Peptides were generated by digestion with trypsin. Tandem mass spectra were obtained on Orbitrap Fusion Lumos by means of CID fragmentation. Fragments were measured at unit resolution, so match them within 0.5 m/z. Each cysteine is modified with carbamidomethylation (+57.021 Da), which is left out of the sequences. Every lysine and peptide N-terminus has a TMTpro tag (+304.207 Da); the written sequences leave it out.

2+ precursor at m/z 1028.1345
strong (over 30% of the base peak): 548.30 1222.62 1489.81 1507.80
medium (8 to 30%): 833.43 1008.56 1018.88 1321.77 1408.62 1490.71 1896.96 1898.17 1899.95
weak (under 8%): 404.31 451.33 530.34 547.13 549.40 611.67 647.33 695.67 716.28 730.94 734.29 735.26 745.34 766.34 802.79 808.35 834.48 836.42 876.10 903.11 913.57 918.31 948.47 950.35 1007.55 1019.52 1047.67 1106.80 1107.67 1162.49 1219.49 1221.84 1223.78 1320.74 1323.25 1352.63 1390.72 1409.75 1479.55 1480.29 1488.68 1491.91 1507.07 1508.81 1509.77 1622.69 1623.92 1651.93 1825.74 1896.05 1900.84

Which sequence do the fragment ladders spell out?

The precursor m/z of 1028.1345 at charge 2+ translates to a neutral mass of 2054.254 Da.

The y series goes from the C-terminus, and its starting value is water plus a proton (19.018):
y1 451.33: +432.31 = K(+304.21)
y2 548.30: +96.97 = P
y3 647.33: +99.03 = V
y4 734.29: +86.96 = S
y5 833.43: +99.14 = V
y6 948.47: +115.04 = D
y7 1047.67: +99.20 = V
y9 1219.49: +171.82 = a gap (could be A + T, or D + G, in either order)
y10 1651.93: +432.44 = K(+304.21)
The last y ion falls 403.33 short of MH+, which corresponds to V with the terminal +304.21

Beginning at a proton (1.007), read the b ions from the N-terminus:
b1 404.31: +403.30 = V with the terminal +304.21
b2 836.42: +432.11 = K(+304.21)
b4 1008.56: +172.14 = a gap (could be A + T, or D + G, in either order)
b5 1107.67: +99.11 = V
b6 1222.62: +114.95 = D
b7 1321.77: +99.15 = V
b8 1408.62: +86.85 = S
b9 1507.80: +99.18 = V
From the last b ion up to MH+ less water: 529.45 = a gap (could be K(+304.21) + P, in either order)

These singly charged ions give only part of the sequence: VK(172.14 Da)VDVSVPK.

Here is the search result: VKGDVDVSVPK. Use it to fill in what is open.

- GD: calculated 172.048, observed 172.14
The whole peptide comes to 2054.256 Da, against 2054.254 measured.

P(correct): 0.99
Labelled peaks:
m/z 451.33: y1
m/z 548.30: y2
m/z 647.33: y3
m/z 734.29: y4
m/z 833.43: y5
m/z 948.47: y6
m/z 1047.67: y7
m/z 1219.49: y9
m/z 1651.93: y10
m/z 404.31: b1
m/z 836.42: b2
m/z 1008.56: b4
m/z 1107.67: b5
m/z 1222.62: b6
m/z 1321.77: b7
m/z 1408.62: b8
m/z 1507.80: b9
m/z 530.34: y2-H2O
m/z 1390.72: b8-H2O
m/z 1489.81: b9-H2O
m/z 1018.88: p-H2O^2
m/z 549.40: y2 M+1
m/z 735.26: y4 M+1
m/z 834.48: y5 M+1
m/z 1223.78: b6 M+1
m/z 1409.75: b8 M+1
m/z 1490.71: b9-H2O M+1
m/z 1508.81: b9 M+1